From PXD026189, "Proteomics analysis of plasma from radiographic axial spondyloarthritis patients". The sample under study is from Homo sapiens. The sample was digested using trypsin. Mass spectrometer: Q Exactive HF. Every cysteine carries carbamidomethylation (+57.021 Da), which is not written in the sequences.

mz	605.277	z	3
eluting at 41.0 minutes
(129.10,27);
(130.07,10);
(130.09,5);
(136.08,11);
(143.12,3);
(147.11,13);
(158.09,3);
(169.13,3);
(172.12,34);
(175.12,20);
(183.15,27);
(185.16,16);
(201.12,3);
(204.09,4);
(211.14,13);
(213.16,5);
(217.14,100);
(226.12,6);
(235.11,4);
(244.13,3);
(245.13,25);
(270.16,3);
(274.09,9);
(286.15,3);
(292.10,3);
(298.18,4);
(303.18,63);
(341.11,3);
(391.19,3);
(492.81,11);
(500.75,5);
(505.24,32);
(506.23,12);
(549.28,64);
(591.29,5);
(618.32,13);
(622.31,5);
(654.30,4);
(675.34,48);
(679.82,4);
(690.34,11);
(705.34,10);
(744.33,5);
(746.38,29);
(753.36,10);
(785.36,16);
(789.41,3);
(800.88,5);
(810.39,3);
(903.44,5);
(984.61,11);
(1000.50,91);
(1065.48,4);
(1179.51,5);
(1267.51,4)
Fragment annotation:
175.12: y1
303.18: y2
505.24: y4
618.32: y5
675.34: y6
746.38: y7
1179.51: y11
654.30: y12^2+
785.36: y14^2+
245.13: b2
158.09: y1-NH3
286.15: y2-NH3
622.31: y12-CH4SO^2+
753.36: y14-CH4SO^2+
217.14: a2
201.12: IS internal
244.13: DK internal
First choice: MLFDKN[+0.9840]GNM[+15.9949]AGISDQR 55%; MLFDKNGN[+0.9840]M[+15.9949]AGISDQR 45%
Source protein: Heparin cofactor 2 (SERPIND1, P05546); Residues: 416-431